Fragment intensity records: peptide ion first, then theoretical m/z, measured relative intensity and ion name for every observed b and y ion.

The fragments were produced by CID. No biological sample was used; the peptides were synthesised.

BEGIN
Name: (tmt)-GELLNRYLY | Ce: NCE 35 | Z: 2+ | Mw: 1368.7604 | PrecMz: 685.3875
(287.192 50) b1
(295.165 50) y2
(416.234 350) b2
(456.777 929) b6^2
(458.229 30) y3
(529.318 450) b3
(538.309 609) b7^2
(542.295 30) y8^2
(594.851 999) b8^2
(614.330 150) y4
(642.402 490) b4
(728.373 120) y5
(756.445 190) b5
(841.457 140) y6
(912.546 40) b6
(954.541 330) y7
(1075.610 30) b7
(1083.583 60) y8
(1188.694 20) b8
END

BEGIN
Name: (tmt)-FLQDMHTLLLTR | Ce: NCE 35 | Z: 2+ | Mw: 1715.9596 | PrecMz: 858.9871
(276.167 10) y2
(377.239 210) b1
(389.251 40) y3
(490.323 170) b2
(492.787 10) y8^2
(501.257 50) b6^2
(502.335 60) y4
(551.781 170) b7^2
(608.323 150) b8^2
(614.329 10) y10^2
(615.419 70) y5
(618.381 150) b3
(664.865 180) b9^2
(670.871 20) y11^2
(716.466 120) y6
(721.407 80) b10^2
(733.408 999) b4
(771.931 10) b11^2
(853.525 60) y7
(864.449 50) b5
(984.566 779) y8
(1001.508 90) b6
(1099.593 170) y9
(1102.555 40) b7
(1215.639 50) b8
(1227.651 220) y10
(1328.723 70) b9
(1340.735 210) y11
(1441.807 40) b10
(1542.855 60) b11
END

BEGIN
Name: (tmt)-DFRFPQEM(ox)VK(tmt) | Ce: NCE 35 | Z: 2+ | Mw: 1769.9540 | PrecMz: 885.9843
(345.197 20) b1
(376.276 40) y1
(622.380 30) y3
(640.355 10) y8^2
(648.367 30) b3
(698.350 10) b9^2
(713.889 999) y9^2
(795.435 30) b4
(976.534 20) y6
(1123.602 20) y7
(1149.589 40) b7
(1395.693 20) b9
(1426.771 30) y9
END

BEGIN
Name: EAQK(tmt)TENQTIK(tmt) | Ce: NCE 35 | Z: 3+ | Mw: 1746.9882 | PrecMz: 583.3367
(201.087 14) b2
(245.184 14) y2^2
(329.146 28) b3
(343.705 28) b4^2
(359.737 42) y4^2
(376.276 999) y1
(394.229 70) b5^2
(416.758 113) y5^2
(458.750 155) b6^2
(481.279 42) y6^2
(489.360 774) y2
(515.772 183) b7^2
(531.803 70) y7^2
(590.407 563) y3
(630.325 169) b9^2
(686.403 225) b4
(710.432 141) y8^2
(718.466 169) y4
(774.461 42) y9^2
(787.451 84) b5
(809.980 28) y10^2
(832.509 281) y5
(916.494 169) b6
(961.552 42) y6
(1030.537 56) b7
END

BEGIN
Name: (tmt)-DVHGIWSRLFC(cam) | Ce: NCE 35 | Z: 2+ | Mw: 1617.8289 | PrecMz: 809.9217
(326.117 20) y2
(345.197 569) b1
(376.219 20) b5^2
(439.201 20) y3
(444.266 270) b2
(469.258 30) b6^2
(512.774 40) b7^2
(519.763 10) y8^2
(581.324 280) b3
(588.293 20) y9^2
(590.825 450) b8^2
(595.302 40) y4
(637.827 50) y10^2
(638.346 260) b4
(647.367 360) b9^2
(682.334 110) y5
(720.901 999) b10^2
(751.430 370) b5
(868.413 300) y6
(937.509 140) b6
(981.497 140) y7
(1024.541 30) b7
(1038.519 629) y8
(1175.578 440) y9
(1274.646 460) y10
(1293.727 10) b9
(1440.795 20) b10
END

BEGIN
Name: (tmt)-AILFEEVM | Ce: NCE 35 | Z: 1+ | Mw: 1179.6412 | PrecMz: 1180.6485
(414.291 100) b2
(527.375 120) b3
(674.444 170) b4
(767.364 10) y6
(803.486 300) b5
(880.448 30) y7
(932.529 809) b6
(1031.597 999) b7
END

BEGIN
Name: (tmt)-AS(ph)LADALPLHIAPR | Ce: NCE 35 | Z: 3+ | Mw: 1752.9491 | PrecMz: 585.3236
(175.119 20) y1
(272.172 50) y2
(297.180 310) y5^2
(301.207 10) b1
(343.209 220) y3
(353.722 30) y6^2
(402.248 999) y7^2
(456.293 420) y4
(458.790 90) y8^2
(468.206 40) b2
(494.309 260) y9^2
(593.352 270) y5
(643.883 100) y12^2
(649.839 210) b10^2
(652.327 60) b4
(706.436 290) y6
(727.382 10) y13^2
(741.900 110) b12^2
(767.354 320) b5
(790.426 10) b13^2
(803.489 999) y7
(838.391 430) b6
(916.573 30) y8
(951.475 330) b7
(1161.612 40) b9
END

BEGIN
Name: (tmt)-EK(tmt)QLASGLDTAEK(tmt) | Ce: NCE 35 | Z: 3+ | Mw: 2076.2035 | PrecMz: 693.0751
(359.213 90) b1
(376.276 370) y1
(422.768 250) b3^2
(479.310 480) b4^2
(505.318 460) y2
(514.829 559) b5^2
(558.345 519) b6^2
(560.806 20) y9^2
(576.355 380) y3
(586.856 769) b7^2
(617.348 10) y10^2
(643.398 729) b8^2
(677.403 999) y4
(681.377 80) y11^2
(700.911 699) b9^2
(716.471 20) b2
(751.435 370) b10^2
(786.953 270) b11^2
(792.430 500) y5
(844.529 40) b3
(851.475 420) b12^2
(860.006 150) y12^2
(905.514 80) y6
(957.613 40) b4
(962.536 460) y7
(1028.651 60) b5
(1049.568 270) y8
(1115.682 20) b6
(1120.605 100) y9
(1172.704 40) b7
(1233.689 20) y10
(1400.815 20) b9
END

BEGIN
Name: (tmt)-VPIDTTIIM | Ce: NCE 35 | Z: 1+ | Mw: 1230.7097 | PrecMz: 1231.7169
(539.375 50) b3
(654.402 470) b4
(755.450 130) b5
(856.498 360) b6
(903.486 170) y8
(969.582 839) b7
(1082.666 999) b8
END

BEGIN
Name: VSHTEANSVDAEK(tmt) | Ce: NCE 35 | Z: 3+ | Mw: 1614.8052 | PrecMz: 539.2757
(187.108 40) b2
(253.163 40) y2^2
(277.632 20) b5^2
(288.681 90) y3^2
(313.151 20) b6^2
(346.195 120) y4^2
(370.172 30) b7^2
(376.276 869) y1
(395.729 60) y5^2
(413.688 80) b8^2
(425.214 40) b4
(439.245 50) y6^2
(463.222 370) b9^2
(496.267 80) y7^2
(505.318 729) y2
(520.736 999) b10^2
(531.785 30) y8^2
(554.257 50) b5
(556.254 280) b11^2
(576.355 300) y3
(596.306 20) y9^2
(620.776 639) b12^2
(625.294 40) b6
(646.830 40) y10^2
(691.382 789) y4
(715.360 20) y11^2
(739.337 60) b7
(758.876 10) y12^2
(790.451 20) y5
(826.369 110) b8
(925.437 160) b9
(1040.464 40) b10
END

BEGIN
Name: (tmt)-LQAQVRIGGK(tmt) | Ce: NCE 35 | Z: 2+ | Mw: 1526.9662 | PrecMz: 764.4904
(343.254 628) b1
(376.276 999) y1
(433.297 114) y2
(463.293 86) b6^2
(471.313 799) b2
(490.319 485) y3
(493.819 114) y7^2
(529.338 114) y8^2
(542.350 400) b3
(548.345 57) b8^2
(576.856 200) b9^2
(593.367 285) y9^2
(603.403 714) y4
(670.409 856) b4
(759.504 257) y5
(769.477 285) b5
(858.572 314) y6
(925.578 400) b6
(986.631 371) y7
(1038.662 200) b7
(1057.668 799) y8
(1095.684 57) b8
(1152.705 599) b9
(1185.727 913) y9
END

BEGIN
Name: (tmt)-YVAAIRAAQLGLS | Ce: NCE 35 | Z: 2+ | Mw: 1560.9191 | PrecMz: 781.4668
(393.234 150) b1
(452.284 30) b6^2
(464.782 60) y9^2
(487.803 10) b7^2
(492.302 130) b2
(523.321 30) b8^2
(563.339 100) b3
(585.354 90) y12^2
(587.351 130) b9^2
(588.335 70) y6
(634.376 140) b4
(643.893 180) b10^2
(659.372 30) y7
(672.404 999) b11^2
(728.945 549) b12^2
(747.460 100) b5
(815.473 60) y8
(903.561 30) b6
(928.557 60) y9
(974.598 20) b7
(999.595 90) y10
(1045.636 40) b8
(1070.632 230) y11
(1169.700 220) y12
(1173.694 50) b9
(1286.778 20) b10
(1343.800 50) b11
END